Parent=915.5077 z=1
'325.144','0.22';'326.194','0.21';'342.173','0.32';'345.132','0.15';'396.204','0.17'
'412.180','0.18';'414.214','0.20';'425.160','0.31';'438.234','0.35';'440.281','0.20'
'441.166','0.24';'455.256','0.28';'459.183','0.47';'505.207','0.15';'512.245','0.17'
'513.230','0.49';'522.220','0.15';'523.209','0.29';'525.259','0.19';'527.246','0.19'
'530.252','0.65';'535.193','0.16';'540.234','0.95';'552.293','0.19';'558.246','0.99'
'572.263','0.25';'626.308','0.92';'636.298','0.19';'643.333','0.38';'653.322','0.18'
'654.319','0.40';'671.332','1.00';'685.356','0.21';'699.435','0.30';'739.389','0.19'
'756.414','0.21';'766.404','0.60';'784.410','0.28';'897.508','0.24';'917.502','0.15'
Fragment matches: {"int. QGGV": 342.173, "b3": 345.132, "b5-H2O": 441.166, "b5": 459.183, "a6": 530.252, "b6-H2O": 540.234, "b6": 558.246, "a7": 643.333, "b7-H2O": 653.322, "b7": 671.332, "y7": 699.435, "a8": 756.414, "b8-H2O": 766.404, "b8": 784.410, "parent-H2O": 897.508}
Candidate peptides:
1. SEQGGVLLL | 99%
PTMs: none
Molecular formula: C40H70N10O14
Error: -7.5 ppm
Intensity explained: 52%
Backbone bonds with an ion: 6 of 8
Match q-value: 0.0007
From protein: Isoleucine--tRNA ligase, cytoplasmic (IARS1, P41252)
Position in protein: 1092-1100
Neutral mass: 914.500 Da

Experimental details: Organism of origin: Homo sapiens. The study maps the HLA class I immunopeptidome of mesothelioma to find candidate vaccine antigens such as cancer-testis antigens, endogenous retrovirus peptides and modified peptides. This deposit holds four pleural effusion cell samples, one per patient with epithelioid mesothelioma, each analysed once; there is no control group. Recorded for this sample: material: pleural effusion cells; clinical group: epithelioid malignant pleural mesothelioma; extract: HLA class I peptides (W6/32 immunoprecipitation). Enzyme: none (no digestion step). Measured on Bruker Daltonics timsTOF series.